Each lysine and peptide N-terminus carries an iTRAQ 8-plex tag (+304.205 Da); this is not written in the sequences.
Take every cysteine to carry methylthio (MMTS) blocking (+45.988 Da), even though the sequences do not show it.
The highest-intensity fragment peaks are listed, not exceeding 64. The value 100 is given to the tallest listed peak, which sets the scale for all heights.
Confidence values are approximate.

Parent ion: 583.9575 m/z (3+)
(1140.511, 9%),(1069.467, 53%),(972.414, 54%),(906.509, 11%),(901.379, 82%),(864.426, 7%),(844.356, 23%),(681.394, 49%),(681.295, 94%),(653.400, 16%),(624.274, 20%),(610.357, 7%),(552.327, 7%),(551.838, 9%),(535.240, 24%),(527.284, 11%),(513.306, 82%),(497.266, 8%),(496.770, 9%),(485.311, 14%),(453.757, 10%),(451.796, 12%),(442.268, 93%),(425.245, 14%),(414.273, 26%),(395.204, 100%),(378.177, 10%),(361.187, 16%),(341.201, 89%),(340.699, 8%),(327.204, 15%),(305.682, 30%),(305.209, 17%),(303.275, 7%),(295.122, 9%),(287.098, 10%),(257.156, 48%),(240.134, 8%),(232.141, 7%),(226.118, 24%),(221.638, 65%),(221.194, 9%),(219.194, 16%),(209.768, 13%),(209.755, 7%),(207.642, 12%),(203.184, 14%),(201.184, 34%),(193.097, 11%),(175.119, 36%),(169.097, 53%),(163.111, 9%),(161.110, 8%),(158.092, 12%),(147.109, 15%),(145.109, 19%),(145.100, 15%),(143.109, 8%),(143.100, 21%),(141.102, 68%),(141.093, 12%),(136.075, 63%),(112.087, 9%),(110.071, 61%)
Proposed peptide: HAPAPAGYGGGDYGR
Match confidence: firm
Other contenders: none close
Modified residues: only the fixed ones; Calculated monoisotopic mass: 1748.8537 Da; Precursor mass error: -1.7 ppm; Backbone bonds with an ion: 12 of 14; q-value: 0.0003
Peak identities: [(395.20, "y3"), (681.30, "y7"), (442.27, "b1"), (341.20, "b4²⁺"), (513.31, "b2"), (901.38, "y9"), (141.10, "int(AP-CO)"), (221.64, "b1²⁺"), (136.08, "imm(Y)"), (110.07, "imm(H)"), (972.41, "y10"), (1069.47, "y11"), (169.10, "int(AP)"), (681.39, "b4"), (257.16, "b2²⁺"), (175.12, "y1"), (305.68, "b3²⁺"), (414.27, "a1"), (535.24, "y11²⁺"), (226.12, "int(PAG)"), (844.36, "y8"), (624.27, "y6"), (653.40, "a4"), (485.31, "a2"), (425.25, "b6²⁺"), (158.09, "y1-NH3"), (906.51, "b7"), (378.18, "y3-NH3"), (287.10, "int(GGGD)"), (453.76, "b7²⁺"), (1140.51, "y12"), (112.09, "imm(R-NH3)"), (240.13, "int(APA)"), (232.14, "y2"), (610.36, "b3")]

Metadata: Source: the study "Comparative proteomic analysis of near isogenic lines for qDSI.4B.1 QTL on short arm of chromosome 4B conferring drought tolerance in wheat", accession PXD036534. The sample was prepared from Triticum aestivum. Flag leaf protein extracted in SDS buffer, chloroform/methanol precipitated, trypsin digested, reduced/alkylated (TCEP/MMTS), iTRAQ 8-plex labelled and pooled; high-pH C18 fractionation into 12 fractions; nanoLC C18 on Q Exactive HF, data-dependent MS/MS. Sample conditions: strain: near-isogenic line pair qDSI.4B.1-8; material: flag leaf; time: 7 days after anthesis; fraction: 8. Digestion was done with trypsin. For these measurements the instrument was Q Exactive HF.